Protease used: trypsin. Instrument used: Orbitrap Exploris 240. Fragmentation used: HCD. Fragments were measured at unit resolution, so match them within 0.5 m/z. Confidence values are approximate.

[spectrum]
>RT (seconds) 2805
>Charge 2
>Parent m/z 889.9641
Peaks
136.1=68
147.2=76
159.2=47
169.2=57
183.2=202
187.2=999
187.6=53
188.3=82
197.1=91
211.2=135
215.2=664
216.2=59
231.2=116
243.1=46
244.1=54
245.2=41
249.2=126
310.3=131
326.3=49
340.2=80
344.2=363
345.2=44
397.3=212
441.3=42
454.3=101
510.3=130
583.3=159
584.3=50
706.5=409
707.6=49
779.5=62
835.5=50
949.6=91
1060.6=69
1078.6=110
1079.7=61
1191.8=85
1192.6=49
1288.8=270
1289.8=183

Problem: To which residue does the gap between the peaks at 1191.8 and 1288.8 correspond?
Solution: It works out to 97.0, which fits proline (P) (residue mass 97.1).

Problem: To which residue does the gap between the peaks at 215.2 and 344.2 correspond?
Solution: Here the gap is 129.0, a match for glutamate (E) with its residue mass of 129.0.

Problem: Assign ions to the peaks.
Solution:
147.2: y1 +K
310.3: y2 +Y
397.3: y3 +S
510.3: y4 +L
706.5: y6 +PV
835.5: y7 +E
949.6: y8 +N
1078.6: y9 +E
1191.8: y10 +L
1288.8: y11 +P
215.2: b2 +TI
344.2: b3 +E
1060.6: y9-H2O
197.1: b2-H2O
326.3: b3-H2O
187.2: a2
136.1: imm(Y)
707.6: y6 M+1
1079.7: y9 M+1
1192.6: y10 M+1
1289.8: y11 M+1

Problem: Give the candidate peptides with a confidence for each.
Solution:
  TIEFPLENEPVLSYK: 99%

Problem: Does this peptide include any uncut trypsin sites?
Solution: No.

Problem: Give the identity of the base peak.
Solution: The annotation at m/z 187.2 is a2, which stands for the first 2 residues (TI), charge 1+, minus CO.

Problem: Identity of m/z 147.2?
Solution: For m/z 147.2, the assignment is y1: the last residue (K), charge 1+.

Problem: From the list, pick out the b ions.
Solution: b2 and b3.